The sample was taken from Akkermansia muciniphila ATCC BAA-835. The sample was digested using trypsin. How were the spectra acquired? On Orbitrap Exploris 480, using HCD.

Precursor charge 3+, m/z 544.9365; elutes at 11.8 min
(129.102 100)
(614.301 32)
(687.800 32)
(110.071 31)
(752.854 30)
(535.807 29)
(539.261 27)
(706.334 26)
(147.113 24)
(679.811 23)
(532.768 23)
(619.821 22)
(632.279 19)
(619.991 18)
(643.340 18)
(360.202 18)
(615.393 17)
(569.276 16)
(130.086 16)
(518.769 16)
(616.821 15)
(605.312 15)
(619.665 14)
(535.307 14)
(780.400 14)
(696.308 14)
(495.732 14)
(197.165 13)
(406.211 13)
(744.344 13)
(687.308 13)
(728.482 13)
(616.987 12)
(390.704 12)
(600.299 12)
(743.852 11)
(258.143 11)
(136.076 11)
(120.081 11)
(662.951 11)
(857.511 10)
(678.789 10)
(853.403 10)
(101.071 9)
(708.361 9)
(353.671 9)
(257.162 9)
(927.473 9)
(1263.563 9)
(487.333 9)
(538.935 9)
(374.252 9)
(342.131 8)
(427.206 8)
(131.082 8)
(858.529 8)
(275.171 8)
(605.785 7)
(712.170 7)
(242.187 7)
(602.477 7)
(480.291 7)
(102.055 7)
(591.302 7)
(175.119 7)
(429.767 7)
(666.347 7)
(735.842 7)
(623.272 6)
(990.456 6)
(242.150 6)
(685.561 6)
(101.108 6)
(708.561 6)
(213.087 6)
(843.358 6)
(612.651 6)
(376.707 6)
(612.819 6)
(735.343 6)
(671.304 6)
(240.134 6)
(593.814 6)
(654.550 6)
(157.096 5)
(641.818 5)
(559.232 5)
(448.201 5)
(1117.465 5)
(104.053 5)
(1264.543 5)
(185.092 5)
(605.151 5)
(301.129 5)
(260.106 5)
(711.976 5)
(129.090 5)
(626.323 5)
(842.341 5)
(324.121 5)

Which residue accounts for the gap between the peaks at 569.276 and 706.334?
The residue mass of histidine (H) is 137.059, which matches the gap of 137.058.

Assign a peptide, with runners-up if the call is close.
* KLQSADHFHYMQK | high, 99%

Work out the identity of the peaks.
101.071 (immonium Q), 101.108 (a1), 104.053 (immonium M), 110.071 (immonium H), 120.081 (immonium F), 129.102 (y1-H2O), 130.086 (y1-NH3), 136.076 (immonium Y), 147.113 (y1), 242.150 (int(LQ)), 242.187 (b2), 257.162 (y2-H2O), 258.143 (y2-NH3), 260.106 (int(MQ)), 275.171 (y2), 301.129 (int(HY)), 353.671 (y5 2+), 390.704 (b7 2+), 406.211 (y3), 427.206 (y6 2+), 448.201 (int(FHY)), 495.732 (y7 2+), 532.768 (b9 2+), 538.935 (prec-H2O 3+), 539.261 (prec-NH3 3+), 569.276 (y4), 605.785 (b10-NH3 2+), 614.301 (b10 2+), 623.272 (y10-H2O 2+), 626.323 (b6-NH3), 632.279 (y10 2+), 643.340 (b6), 671.304 (b11-NH3 2+), 679.811 (b11 2+), 687.308 (y11-H2O 2+), 687.800 (y11-NH3 2+), 696.308 (y11 2+), 706.334 (y5), 735.343 (b12-NH3 2+), 735.842 (b12-NH3 2+ iso1), 743.852 (b12 2+), 744.344 (y12-NH3 2+), 752.854 (y12 2+), 780.400 (b7), 853.403 (y6), 927.473 (b8), 990.456 (y7), 1263.563 (y10)
Probable co-eluting peptide: ETELQIARK [z=2] - 374.252 (y3), 487.333 (y4), 615.393 (y5), 728.482 (y6)